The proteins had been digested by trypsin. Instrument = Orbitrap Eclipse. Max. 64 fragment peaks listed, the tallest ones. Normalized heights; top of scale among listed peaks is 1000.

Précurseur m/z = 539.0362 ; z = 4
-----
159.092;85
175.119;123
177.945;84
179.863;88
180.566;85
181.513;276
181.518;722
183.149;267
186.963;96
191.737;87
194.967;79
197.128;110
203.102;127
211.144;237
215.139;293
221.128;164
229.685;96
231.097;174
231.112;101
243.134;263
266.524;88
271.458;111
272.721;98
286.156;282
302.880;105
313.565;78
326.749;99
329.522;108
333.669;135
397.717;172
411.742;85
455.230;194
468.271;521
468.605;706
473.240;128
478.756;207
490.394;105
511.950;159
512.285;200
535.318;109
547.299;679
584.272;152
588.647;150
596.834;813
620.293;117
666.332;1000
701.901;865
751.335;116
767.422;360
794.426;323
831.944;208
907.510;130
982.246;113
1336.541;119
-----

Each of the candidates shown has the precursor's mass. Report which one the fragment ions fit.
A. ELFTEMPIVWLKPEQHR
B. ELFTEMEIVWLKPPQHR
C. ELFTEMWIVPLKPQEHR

The answer is A. Matched fragment ions of the b and y series: 17 for A, 10 for B and 15 for C.

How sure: near certain
Peak assignments:
- 159.092: immonium W
- 175.119: y1
- 183.149: internal PI-CO
- 203.102: internal TE-CO
- 211.144: internal PI
- 215.139: a2
- 231.097: internal TE
- 243.134: b2
- 286.156: internal VW
- 333.669: y5^2+
- 397.717: y6^2+
- 468.271: y11^3+
- 468.605: y11^3+ isotope
- 473.240: b4-H2O
- 511.950: y12^3+
- 512.285: y12^3+ isotope
- 547.299: y8^2+
- 588.647: y14^3+
- 596.834: y9^2+
- 620.293: b5
- 666.332: y5
- 701.901: y11^2+
- 751.335: b6
- 767.422: y12^2+
- 794.426: y6
- 831.944: y13^2+
- 907.510: y7